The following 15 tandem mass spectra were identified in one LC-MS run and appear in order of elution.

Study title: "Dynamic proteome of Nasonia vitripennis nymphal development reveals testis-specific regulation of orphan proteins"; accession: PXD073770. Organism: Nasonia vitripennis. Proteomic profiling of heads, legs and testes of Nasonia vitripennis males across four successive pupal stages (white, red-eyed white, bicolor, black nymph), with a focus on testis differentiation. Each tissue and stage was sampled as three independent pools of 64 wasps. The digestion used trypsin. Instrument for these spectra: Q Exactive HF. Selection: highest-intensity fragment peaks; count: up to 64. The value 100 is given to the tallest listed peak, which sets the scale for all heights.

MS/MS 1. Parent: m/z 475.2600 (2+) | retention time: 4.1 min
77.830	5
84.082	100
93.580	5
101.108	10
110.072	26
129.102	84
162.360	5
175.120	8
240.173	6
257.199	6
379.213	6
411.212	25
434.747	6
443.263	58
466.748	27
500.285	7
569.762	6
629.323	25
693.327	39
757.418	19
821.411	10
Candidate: KKEEM[Oxidation]LR
ID confidence: 98%
Close rivals: nothing close
Modified residues: oxidation on M5
Calculated monoisotopic mass: 948.5063 Da
Intensity explained: 70%
Neutral mass: 948.505 Da
Explained peaks: 175.120 y1+; 693.327 y5+; 411.212 y6++; 257.199 b2+; 500.285 y4-CH4SO+; 629.323 y5-CH4SO+; 757.418 y6-CH4SO+; 379.213 y6-CH4SO++; 240.173 b2-NH3+; 101.108 a1+; 443.263 p-CH4SO++; 466.748 p-NH3++; 84.082 imm. K-NH3

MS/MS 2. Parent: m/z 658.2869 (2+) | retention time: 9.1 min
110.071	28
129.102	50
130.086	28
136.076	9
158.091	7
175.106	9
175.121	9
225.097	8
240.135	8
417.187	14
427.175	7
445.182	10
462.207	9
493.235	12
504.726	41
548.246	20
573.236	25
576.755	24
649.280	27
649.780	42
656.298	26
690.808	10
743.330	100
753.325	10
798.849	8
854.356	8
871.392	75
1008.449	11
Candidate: YGSHQSYSSGSR
ID confidence: 99%
Close rivals: nothing close
Modified residues: none
Calculated monoisotopic mass: 1314.5589 Da
Intensity explained: 79%
Neutral mass: 1314.559 Da
Explained peaks: 175.121 y1+; 493.235 y5+; 656.298 y6+; 743.330 y7+; 871.392 y8+; 1008.449 y9+; 504.726 y9++; 548.246 y10++; 576.755 y11++; 445.182 b4+; 573.236 b5+; 158.091 y1-NH3+; 854.356 y8-NH3+; 427.175 b4-H2O+; 417.187 a4+; 649.280 p-H2O++; 649.780 p-NH3++; 225.097 internal-SH; 110.071 imm. H; 136.076 imm. Y

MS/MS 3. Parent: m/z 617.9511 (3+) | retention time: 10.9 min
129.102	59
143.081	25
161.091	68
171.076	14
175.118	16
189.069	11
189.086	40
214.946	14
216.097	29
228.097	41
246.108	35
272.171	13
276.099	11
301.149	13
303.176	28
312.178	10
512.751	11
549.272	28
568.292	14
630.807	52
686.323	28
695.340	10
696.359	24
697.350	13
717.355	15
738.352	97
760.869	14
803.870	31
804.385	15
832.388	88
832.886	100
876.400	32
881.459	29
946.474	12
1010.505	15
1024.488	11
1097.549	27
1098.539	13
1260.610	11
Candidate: TSGMSQYSEGKQQQHR
ID confidence: 99%
Close rivals: nothing close
Modified residues: none
Calculated monoisotopic mass: 1850.8330 Da
Intensity explained: 73%
Neutral mass: 1850.831 Da
Explained peaks: 175.118 y1+; 312.178 y2+; 568.292 y4+; 696.359 y5+; 881.459 y7+; 1010.505 y8+; 1097.549 y9+; 549.272 y9++; 1260.610 y10+; 630.807 y10++; 738.352 y12++; 803.870 y13++; 832.388 y14++; 189.086 b2+; 246.108 b3+; 686.323 y11-NH3++; 171.076 b2-H2O+; 228.097 b3-H2O+; 161.091 a2+; 189.069 internal-GM; 216.097 internal-SQ; 276.099 internal-SGM; 832.886 y14++ isotope

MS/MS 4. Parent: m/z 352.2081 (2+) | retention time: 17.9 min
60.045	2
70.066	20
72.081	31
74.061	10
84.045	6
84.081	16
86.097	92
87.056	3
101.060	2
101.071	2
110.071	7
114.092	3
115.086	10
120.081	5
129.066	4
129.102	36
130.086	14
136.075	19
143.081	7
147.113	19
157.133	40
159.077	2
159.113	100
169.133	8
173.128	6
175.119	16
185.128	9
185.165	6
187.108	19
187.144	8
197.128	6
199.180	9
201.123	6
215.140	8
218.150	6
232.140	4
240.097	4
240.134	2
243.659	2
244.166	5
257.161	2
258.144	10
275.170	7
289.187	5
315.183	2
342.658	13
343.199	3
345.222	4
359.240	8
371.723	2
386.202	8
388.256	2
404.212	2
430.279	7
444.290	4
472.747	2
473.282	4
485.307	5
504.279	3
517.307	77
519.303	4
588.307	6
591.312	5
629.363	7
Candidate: SVSAAIR
ID confidence: 90%
Close rivals: nothing close
Modified residues: none
Calculated monoisotopic mass: 702.4024 Da
Intensity explained: 57%
Neutral mass: 702.402 Da
Explained peaks: 175.119 y1+; 359.240 y3+; 430.279 y4+; 517.307 y5+; 187.108 b2+; 60.045 a1+; 159.113 a2+; 343.199 p-H2O++; 115.086 internal-AA-CO; 143.081 internal-AA; 157.133 internal-AI-CO; 159.077 internal-SA; 185.128 internal-AI; 240.134 internal-VSA-H2O; 258.144 internal-VSA; 72.081 imm. V; 86.097 imm. L/I

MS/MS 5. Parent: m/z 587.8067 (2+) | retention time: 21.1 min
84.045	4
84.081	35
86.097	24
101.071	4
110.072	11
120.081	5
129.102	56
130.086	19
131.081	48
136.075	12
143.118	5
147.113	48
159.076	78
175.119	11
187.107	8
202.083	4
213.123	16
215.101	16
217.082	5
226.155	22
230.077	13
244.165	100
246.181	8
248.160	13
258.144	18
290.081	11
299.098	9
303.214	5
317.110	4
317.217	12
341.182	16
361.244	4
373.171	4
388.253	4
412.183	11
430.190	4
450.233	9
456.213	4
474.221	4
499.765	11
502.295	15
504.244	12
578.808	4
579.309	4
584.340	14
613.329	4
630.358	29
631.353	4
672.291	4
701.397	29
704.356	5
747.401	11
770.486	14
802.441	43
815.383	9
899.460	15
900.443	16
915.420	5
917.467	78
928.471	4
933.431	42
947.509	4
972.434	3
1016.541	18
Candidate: SAVDTAQNAAVK
ID confidence: 99%
Close rivals: nothing close
Modified residues: none
Calculated monoisotopic mass: 1173.5990 Da
Intensity explained: 60%
Neutral mass: 1173.599 Da
Explained peaks: 147.113 y1+; 246.181 y2+; 317.217 y3+; 388.253 y4+; 502.295 y5+; 630.358 y6+; 701.397 y7+; 802.441 y8+; 917.467 y9+; 1016.541 y10+; 159.076 b2+; 258.144 b3+; 373.171 b4+; 474.221 b5+; 129.102 y1-H2O+; 130.086 y1-NH3+; 613.329 y6-NH3+; 899.460 y9-H2O+; 900.443 y9-NH3+; 450.233 y9-H2O++; 499.765 y10-H2O++; 456.213 b5-H2O+; 131.081 a2+; 578.808 p-H2O++; 187.107 internal-VD-CO; 215.101 internal-VD; 217.082 internal-DT; 84.045 imm. Q-NH3; 84.081 imm. K-NH3; 101.071 imm. Q; 579.309 p-H2O++ isotope
Probable second peptide in the scan: NDSLYPKDPK (2+, m/z 588.80): 230.077 b2+; 244.165 y2+; 317.110 b3+; 430.190 b4+; 584.340 y5+; 747.401 y6+; 933.431 b8+

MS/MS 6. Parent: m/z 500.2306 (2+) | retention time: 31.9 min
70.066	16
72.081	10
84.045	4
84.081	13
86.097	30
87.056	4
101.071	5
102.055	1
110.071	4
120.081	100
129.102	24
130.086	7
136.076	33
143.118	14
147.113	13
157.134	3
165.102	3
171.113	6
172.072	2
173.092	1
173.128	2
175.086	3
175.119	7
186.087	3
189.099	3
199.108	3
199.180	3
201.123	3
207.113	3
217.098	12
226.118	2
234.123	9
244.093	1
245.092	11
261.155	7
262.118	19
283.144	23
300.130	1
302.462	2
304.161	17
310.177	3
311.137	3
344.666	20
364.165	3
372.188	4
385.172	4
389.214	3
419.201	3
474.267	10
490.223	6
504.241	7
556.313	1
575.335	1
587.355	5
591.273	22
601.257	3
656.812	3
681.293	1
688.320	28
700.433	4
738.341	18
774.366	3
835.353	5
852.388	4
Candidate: FNFSDQNK
ID confidence: 99%
Close rivals: nothing close
Modified residues: none
Calculated monoisotopic mass: 998.4458 Da
Intensity explained: 46%
Neutral mass: 998.447 Da
Explained peaks: 147.113 y1+; 261.155 y2+; 389.214 y3+; 504.241 y4+; 591.273 y5+; 738.341 y6+; 852.388 y7+; 262.118 b2+; 129.102 y1-H2O+; 130.086 y1-NH3+; 372.188 y3-NH3+; 245.092 b2-NH3+; 234.123 a2+; 84.045 imm. Q-NH3; 84.081 imm. K-NH3; 87.056 imm. N; 101.071 imm. Q; 120.081 imm. F
Probable second peptide in the scan: GGGQIIPTTR (2+, m/z 500.28): 172.072 b3+; 175.119 y1+; 300.130 b4+; 474.267 y4+; 587.355 y5+; 700.433 y6+

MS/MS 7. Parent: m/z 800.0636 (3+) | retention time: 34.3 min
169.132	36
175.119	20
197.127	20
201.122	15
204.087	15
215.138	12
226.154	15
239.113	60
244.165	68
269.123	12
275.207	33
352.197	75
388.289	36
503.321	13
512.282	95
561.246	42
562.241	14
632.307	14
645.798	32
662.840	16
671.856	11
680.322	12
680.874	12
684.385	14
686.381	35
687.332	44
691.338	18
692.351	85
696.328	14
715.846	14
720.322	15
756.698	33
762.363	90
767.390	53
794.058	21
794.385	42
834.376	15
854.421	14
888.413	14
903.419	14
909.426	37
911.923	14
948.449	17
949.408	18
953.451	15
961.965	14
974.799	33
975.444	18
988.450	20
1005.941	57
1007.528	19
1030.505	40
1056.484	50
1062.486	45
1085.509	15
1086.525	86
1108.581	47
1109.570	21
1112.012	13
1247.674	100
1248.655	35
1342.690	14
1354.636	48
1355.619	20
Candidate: IPEHVDHNNPHTFEIDDLKK
ID confidence: 90%
Close rivals: nothing close
Modified residues: none
Calculated monoisotopic mass: 2397.1713 Da
Intensity explained: 31%
Neutral mass: 2397.169 Da
Explained peaks: 275.207 y2+; 388.289 y3+; 503.321 y4+; 1007.528 y8+; 1108.581 y9+; 1342.690 y11+; 671.856 y11++; 854.421 y14++; 911.923 y15++; 762.363 y19+++; 691.338 b6+; 1056.484 b9+; 645.798 b11++; 696.328 b12++; 834.376 b14++; 1005.941 b17++; 1062.486 b18++; 662.840 y11-H2O++; 903.419 y15-NH3++; 1085.509 y18-H2O++; 794.058 p-H2O+++; 794.385 p-NH3+++

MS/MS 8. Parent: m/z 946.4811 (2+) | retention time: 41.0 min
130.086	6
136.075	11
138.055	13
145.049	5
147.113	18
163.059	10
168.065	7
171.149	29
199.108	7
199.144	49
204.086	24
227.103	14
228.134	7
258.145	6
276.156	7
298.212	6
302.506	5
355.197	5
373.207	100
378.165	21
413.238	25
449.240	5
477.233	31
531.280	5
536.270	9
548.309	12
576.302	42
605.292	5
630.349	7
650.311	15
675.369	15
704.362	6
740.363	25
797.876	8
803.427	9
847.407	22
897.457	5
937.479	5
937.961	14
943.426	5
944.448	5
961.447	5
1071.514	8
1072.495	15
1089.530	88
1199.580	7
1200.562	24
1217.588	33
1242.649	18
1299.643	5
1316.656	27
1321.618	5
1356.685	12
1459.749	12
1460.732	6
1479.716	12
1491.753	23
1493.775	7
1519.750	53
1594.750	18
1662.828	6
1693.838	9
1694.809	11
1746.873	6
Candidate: VVVDYVQPARDNYPEK
ID confidence: 99%
Close rivals: nothing close
Modified residues: none
Calculated monoisotopic mass: 1890.9476 Da
Intensity explained: 83%
Neutral mass: 1890.948 Da
Explained peaks: 147.113 y1+; 276.156 y2+; 373.207 y3+; 536.270 y4+; 650.311 y5+; 1089.530 y9+; 1217.588 y10+; 1316.656 y11+; 1479.716 y12+; 740.363 y12++; 1594.750 y13+; 797.876 y13++; 847.407 y14++; 199.144 b2+; 298.212 b3+; 413.238 b4+; 576.302 b5+; 675.369 b6+; 803.427 b7+; 1242.649 b11+; 1356.685 b12+; 1519.750 b13+; 130.086 y1-NH3+; 258.145 y2-H2O+; 355.197 y3-H2O+; 1071.514 y9-H2O+; 1072.495 y9-NH3+; 1199.580 y10-H2O+; 1200.562 y10-NH3+; 171.149 a2+; 548.309 a5+; 1491.753 a13+; 937.479 p-H2O++; 937.961 p-NH3++; 199.108 internal-PE-CO; 227.103 internal-PE; 228.134 internal-VQ; 378.165 internal-VDY; 477.233 internal-VVDY; 136.075 imm. Y

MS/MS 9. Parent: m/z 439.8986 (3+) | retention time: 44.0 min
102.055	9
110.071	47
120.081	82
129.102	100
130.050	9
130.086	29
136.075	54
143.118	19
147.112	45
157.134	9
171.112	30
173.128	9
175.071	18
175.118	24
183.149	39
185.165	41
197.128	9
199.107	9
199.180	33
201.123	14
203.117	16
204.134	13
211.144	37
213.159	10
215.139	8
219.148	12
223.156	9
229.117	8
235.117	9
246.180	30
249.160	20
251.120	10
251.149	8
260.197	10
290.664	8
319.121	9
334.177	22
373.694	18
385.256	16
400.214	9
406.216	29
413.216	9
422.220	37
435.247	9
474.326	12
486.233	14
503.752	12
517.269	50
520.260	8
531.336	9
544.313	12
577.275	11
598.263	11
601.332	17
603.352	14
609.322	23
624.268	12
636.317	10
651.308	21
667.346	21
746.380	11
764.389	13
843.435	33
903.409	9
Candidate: TPLYPHSFEVK
ID confidence: 99%
Close rivals: nothing close
Modified residues: none
Calculated monoisotopic mass: 1316.6765 Da
Intensity explained: 47%
Neutral mass: 1316.674 Da
Explained peaks: 147.112 y1+; 246.180 y2+; 609.322 y5+; 746.380 y6+; 373.694 y6++; 843.435 y7+; 422.220 y7++; 503.752 y8++; 406.216 y10+++; 199.107 b2+; 129.102 y1-H2O+; 130.086 y1-NH3+; 413.216 y7-H2O++; 171.112 a2+; 598.263 internal-PHSFE; 102.055 imm. E; 110.071 imm. H; 120.081 imm. F; 136.075 imm. Y

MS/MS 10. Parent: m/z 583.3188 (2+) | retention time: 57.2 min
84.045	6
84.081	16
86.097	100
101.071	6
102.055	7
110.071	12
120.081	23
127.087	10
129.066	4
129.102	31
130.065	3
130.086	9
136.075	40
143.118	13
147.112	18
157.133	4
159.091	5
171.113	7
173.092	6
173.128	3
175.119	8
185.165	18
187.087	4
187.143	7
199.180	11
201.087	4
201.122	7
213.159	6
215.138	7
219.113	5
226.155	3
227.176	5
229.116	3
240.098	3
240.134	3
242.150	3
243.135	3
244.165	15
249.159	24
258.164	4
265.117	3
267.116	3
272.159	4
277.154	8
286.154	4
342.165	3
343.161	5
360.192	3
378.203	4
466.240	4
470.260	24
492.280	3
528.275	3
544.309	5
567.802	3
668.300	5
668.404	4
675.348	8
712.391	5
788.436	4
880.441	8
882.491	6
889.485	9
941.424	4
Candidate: LYTLMSNVPK
ID confidence: 99%
Close rivals: nothing close
Modified residues: none
Calculated monoisotopic mass: 1164.6213 Da
Intensity explained: 53%
Neutral mass: 1164.623 Da
Explained peaks: 147.112 y1+; 244.165 y2+; 544.309 y5+; 675.348 y6+; 788.436 y7+; 889.485 y8+; 277.154 b2+; 378.203 b3+; 129.102 y1-H2O+; 130.086 y1-NH3+; 226.155 y2-H2O+; 360.192 b3-H2O+; 249.159 a2+; 187.143 internal-TL-CO; 215.138 internal-TL; 265.117 internal-YT; 84.081 imm. K-NH3; 86.097 imm. L/I; 136.075 imm. Y

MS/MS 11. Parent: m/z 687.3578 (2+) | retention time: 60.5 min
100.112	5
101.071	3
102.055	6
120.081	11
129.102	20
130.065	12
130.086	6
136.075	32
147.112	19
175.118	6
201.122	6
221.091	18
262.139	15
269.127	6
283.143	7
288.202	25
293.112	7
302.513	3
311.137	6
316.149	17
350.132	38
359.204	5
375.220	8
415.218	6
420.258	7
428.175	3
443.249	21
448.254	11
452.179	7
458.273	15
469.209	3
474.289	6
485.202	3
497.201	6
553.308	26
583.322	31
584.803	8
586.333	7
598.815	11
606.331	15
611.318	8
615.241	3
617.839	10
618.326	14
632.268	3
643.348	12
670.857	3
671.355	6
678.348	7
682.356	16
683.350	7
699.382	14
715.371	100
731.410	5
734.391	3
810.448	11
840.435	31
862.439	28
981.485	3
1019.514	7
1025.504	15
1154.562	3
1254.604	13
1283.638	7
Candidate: KEYLHAQEEVK
ID confidence: 90%
Close rivals: nothing close
Modified residues: none
Calculated monoisotopic mass: 1372.6987 Da
Intensity explained: 18%
Neutral mass: 1372.701 Da
Explained peaks: 147.112 y1+; 375.220 y3+; 840.435 y7+; 671.355 b5+; 129.102 y1-H2O+; 130.086 y1-NH3+; 981.485 b8-H2O+; 678.348 p-H2O++; 101.071 imm. Q; 102.055 imm. E; 136.075 imm. Y
Probable second peptide in the scan: YGEYFPGTGDLR (2+, m/z 687.82): 175.118 y1+; 221.091 b2+; 288.202 y2+; 350.132 b3+; 715.371 y7+; 862.439 y8+; 1025.504 y9+

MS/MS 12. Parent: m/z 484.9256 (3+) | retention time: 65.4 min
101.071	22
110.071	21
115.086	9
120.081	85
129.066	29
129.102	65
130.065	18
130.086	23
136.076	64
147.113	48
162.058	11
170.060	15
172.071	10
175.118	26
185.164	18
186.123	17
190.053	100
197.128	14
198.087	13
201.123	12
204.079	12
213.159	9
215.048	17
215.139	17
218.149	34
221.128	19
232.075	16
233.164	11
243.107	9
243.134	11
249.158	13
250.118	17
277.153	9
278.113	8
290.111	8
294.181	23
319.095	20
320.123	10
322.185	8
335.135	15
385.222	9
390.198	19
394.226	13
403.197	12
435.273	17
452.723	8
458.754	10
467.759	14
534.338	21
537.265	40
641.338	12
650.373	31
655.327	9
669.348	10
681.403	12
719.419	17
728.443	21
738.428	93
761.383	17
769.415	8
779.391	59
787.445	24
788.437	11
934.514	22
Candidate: AGNYLFHTAALFK
ID confidence: 99%
Close rivals: nothing close
Modified residues: none
Calculated monoisotopic mass: 1451.7561 Da
Intensity explained: 36%
Neutral mass: 1451.755 Da
Explained peaks: 147.113 y1+; 294.181 y2+; 787.445 y7+; 394.226 y7++; 934.514 y8+; 467.759 y8++; 129.066 b2+; 243.107 b3+; 452.723 b8++; 129.102 y1-H2O+; 130.086 y1-NH3+; 277.153 y2-NH3+; 385.222 y7-H2O++; 458.754 y8-H2O++; 101.071 a2+; 335.135 internal-GNY; 110.071 imm. H; 120.081 imm. F; 136.076 imm. Y
Probable second peptide in the scan: AC[Carbamidomethyl]GFVIFR (2+, m/z 485.25): 175.118 y1+; 232.075 b2+; 322.185 y2+; 435.273 y3+; 534.338 y4+; 681.403 y5+; 738.428 y6+

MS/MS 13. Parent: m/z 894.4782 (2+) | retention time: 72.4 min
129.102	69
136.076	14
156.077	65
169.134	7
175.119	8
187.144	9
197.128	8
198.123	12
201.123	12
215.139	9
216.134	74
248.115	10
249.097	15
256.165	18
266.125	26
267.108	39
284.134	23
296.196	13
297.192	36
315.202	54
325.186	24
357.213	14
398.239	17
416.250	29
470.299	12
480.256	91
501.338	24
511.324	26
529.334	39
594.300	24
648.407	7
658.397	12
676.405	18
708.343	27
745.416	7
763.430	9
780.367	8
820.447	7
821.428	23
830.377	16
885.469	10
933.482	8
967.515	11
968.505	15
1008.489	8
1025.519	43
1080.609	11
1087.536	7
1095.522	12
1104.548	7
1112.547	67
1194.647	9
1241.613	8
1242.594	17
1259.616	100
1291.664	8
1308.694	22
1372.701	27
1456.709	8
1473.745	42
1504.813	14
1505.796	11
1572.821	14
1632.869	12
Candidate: SKVTIFSGFLNNPVQH
ID confidence: 99%
Close rivals: nothing close
Modified residues: none
Calculated monoisotopic mass: 1786.9366 Da
Intensity explained: 84%
Neutral mass: 1786.942 Da
Explained peaks: 156.077 y1+; 284.134 y2+; 480.256 y4+; 594.300 y5+; 708.343 y6+; 821.428 y7+; 968.505 y8+; 1025.519 y9+; 1112.547 y10+; 1259.616 y11+; 1372.701 y12+; 1473.745 y13+; 1572.821 y14+; 216.134 b2+; 315.202 b3+; 416.250 b4+; 529.334 b5+; 676.405 b6+; 763.430 b7+; 820.447 b8+; 967.515 b9+; 1080.609 b10+; 1194.647 b11+; 1308.694 b12+; 1504.813 b14+; 1632.869 b15+; 266.125 y2-H2O+; 267.108 y2-NH3+; 1008.489 y9-NH3+; 1095.522 y10-NH3+; 1241.613 y11-H2O+; 1242.594 y11-NH3+; 1456.709 y13-NH3+; 198.123 b2-H2O+; 297.192 b3-H2O+; 398.239 b4-H2O+; 511.324 b5-H2O+; 658.397 b6-H2O+; 745.416 b7-H2O+; 1291.664 b12-NH3+; 501.338 a5+; 648.407 a6+; 885.469 p-H2O++; 169.134 internal-PV-CO; 187.144 internal-TI-CO; 197.128 internal-PV; 201.123 internal-VT; 215.139 internal-TI; 325.186 internal-PVQ

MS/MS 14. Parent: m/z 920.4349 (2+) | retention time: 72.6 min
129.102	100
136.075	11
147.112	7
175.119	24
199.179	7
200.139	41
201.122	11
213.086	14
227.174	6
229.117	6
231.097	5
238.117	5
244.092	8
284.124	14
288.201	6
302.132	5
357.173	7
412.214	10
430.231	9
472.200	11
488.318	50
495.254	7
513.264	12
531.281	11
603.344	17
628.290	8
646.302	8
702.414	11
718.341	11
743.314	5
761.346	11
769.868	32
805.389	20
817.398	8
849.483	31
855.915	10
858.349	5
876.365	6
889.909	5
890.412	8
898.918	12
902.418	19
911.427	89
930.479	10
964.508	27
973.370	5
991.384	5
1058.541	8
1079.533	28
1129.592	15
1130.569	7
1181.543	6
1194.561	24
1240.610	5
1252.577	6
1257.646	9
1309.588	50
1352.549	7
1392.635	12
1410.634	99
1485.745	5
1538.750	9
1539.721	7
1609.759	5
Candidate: ETAKTDDDDFVDSLLR
ID confidence: 99%
Close rivals: nothing close
Modified residues: none
Calculated monoisotopic mass: 1838.8534 Da
Intensity explained: 69%
Neutral mass: 1838.855 Da
Explained peaks: 175.119 y1+; 288.201 y2+; 488.318 y4+; 603.344 y5+; 702.414 y6+; 849.483 y7+; 964.508 y8+; 1079.533 y9+; 1194.561 y10+; 1309.588 y11+; 1410.634 y12+; 769.868 y13++; 1609.759 y14+; 805.389 y14++; 855.915 y15++; 231.097 b2+; 302.132 b3+; 430.231 b4+; 531.281 b5+; 646.302 b6+; 876.365 b8+; 991.384 b9+; 1352.549 b12+; 1392.635 y12-H2O+; 213.086 b2-H2O+; 284.124 b3-H2O+; 412.214 b4-H2O+; 513.264 b5-H2O+; 628.290 b6-H2O+; 743.314 b7-H2O+; 858.349 b8-H2O+; 973.370 b9-H2O+; 911.427 p-H2O++; 199.179 internal-LL-CO; 200.139 internal-AK; 201.122 internal-SL; 227.174 internal-LL

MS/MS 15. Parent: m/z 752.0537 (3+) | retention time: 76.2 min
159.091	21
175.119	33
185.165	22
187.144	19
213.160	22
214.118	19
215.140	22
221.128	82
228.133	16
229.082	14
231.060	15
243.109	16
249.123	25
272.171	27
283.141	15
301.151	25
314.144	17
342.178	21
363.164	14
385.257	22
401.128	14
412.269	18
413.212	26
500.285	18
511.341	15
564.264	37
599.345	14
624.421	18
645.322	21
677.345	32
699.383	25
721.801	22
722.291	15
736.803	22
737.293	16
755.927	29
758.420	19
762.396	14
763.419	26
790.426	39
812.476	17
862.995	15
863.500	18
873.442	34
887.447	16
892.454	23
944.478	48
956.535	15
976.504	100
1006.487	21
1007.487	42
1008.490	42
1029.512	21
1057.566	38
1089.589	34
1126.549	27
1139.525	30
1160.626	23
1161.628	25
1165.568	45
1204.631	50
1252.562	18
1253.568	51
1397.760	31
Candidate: [Acetyl]-ADDGETIISSEEDLIIVHKK
ID confidence: 90%
Close rivals: nothing close
Modified residues: acetylation on the N-terminus
Calculated monoisotopic mass: 2253.1376 Da
Intensity explained: 13%
Neutral mass: 2253.139 Da
Explained peaks: 412.269 y3+; 511.341 y4+; 624.421 y5+; 1397.760 y12+; 699.383 y12++; 755.927 y13++; 812.476 y14++; 862.995 y15++; 229.082 b2+; 401.128 b4+; 863.500 y15++ isotope
Probable second peptide in the scan: VNQAIWLLC[Carbamidomethyl]TGAR (2+, m/z 751.40): 175.119 y1+; 214.118 b2+; 342.178 b3+; 413.212 b4+; 677.345 y6+; 790.426 y7+; 976.504 y8+; 1089.589 y9+; 1160.626 y10+